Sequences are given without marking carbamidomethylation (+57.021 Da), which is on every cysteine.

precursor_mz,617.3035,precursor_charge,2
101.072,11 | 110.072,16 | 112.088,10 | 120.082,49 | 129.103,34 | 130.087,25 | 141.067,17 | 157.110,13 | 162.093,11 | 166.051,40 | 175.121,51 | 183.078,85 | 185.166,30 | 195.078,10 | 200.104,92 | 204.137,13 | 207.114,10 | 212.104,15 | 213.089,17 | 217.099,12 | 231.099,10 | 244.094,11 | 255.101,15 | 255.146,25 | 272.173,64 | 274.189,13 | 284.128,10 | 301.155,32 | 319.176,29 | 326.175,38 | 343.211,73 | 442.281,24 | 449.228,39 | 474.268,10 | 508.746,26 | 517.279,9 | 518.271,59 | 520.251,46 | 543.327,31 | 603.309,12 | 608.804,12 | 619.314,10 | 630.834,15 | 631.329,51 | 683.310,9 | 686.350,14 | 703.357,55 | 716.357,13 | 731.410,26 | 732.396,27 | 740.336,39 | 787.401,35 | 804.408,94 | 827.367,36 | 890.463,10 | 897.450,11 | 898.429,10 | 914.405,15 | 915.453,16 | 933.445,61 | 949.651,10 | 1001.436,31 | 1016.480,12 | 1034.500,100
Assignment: AQTETCTVAPR
ID confidence: confident
Next best: n/a
Elemental formula: C49H84N16O19S; Theoretical neutral mass: 1232.5819 Da; Explained intensity: 49%; Cleavages seen: 9 of 10; Observed mass: 1232.592 Da; Residues whose order the peaks leave open: A1-Q2
Marked peaks:
ion	m/z
y1	175.12
y2	272.17
y3	343.21
y4	442.28
y5	543.33
y6	703.36
y7	804.41
y8	933.45
y9	1034.50
b2	200.10
b3	301.16
y1-18	157.11
y2-17	255.15
y8-18	915.45
y9-18	1016.48
y9-18(2+)	508.75
b2-17	183.08
b3-17	284.13
int TE-18	213.09
int TE	231.10
imm Q	101.07
imm R-17	112.09

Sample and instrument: Source species: Homo sapiens. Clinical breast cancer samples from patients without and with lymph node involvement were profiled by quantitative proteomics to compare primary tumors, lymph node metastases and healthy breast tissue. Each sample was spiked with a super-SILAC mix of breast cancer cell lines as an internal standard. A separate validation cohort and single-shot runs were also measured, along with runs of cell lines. The sample: material: cell line. Fragmentation method: HCD.